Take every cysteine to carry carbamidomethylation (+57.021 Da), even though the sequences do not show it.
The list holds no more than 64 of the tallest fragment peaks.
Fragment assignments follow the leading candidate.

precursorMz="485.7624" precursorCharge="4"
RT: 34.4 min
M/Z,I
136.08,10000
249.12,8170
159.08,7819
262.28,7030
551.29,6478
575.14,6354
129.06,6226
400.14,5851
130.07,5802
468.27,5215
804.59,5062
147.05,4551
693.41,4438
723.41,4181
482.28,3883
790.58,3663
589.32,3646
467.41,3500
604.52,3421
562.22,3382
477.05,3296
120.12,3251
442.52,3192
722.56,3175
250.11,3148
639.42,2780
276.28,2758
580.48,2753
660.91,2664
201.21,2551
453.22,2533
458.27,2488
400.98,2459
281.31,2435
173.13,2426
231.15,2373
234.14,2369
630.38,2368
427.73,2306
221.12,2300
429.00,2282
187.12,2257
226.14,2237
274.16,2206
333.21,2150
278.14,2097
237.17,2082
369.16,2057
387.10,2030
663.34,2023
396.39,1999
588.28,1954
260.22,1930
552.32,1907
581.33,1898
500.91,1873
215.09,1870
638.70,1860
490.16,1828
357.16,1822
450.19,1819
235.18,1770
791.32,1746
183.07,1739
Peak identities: 129.06 is y1-H2O, 136.08 is Y immonium, 147.05 is y1, 159.08 is W immonium, 173.13 is a2, 183.07 is b2-H2O, 201.21 is b2, 276.28 is b5²⁺, 333.21 is y2, 357.16 is b3, 551.29 is b5, 552.32 is b5 M+1, 575.14 is y8²⁺, 638.70 is y9²⁺, 804.59 is b13²⁺
Peptide: SIRGHLQGYRIYYWK
Estimated confidence: 0.99
Next best: none found
Precursor mass error: -0.6 ppm
Bond coverage: 7 of 14
Species: Homo sapiens
Precursor neutral mass: 1939.020 Da
Stretches of unproven order: S1-I2, G4-H5, G8-Y13

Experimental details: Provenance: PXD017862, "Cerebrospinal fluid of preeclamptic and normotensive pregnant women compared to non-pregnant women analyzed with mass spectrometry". Sample organism: Homo sapiens. Sample details: material: cerebrospinal fluid; clinical group: preeclampsia. Cleavage enzyme: trypsin. The spectra were recorded on Orbitrap Fusion Lumos. Fragment tolerance: 0.5 m/z.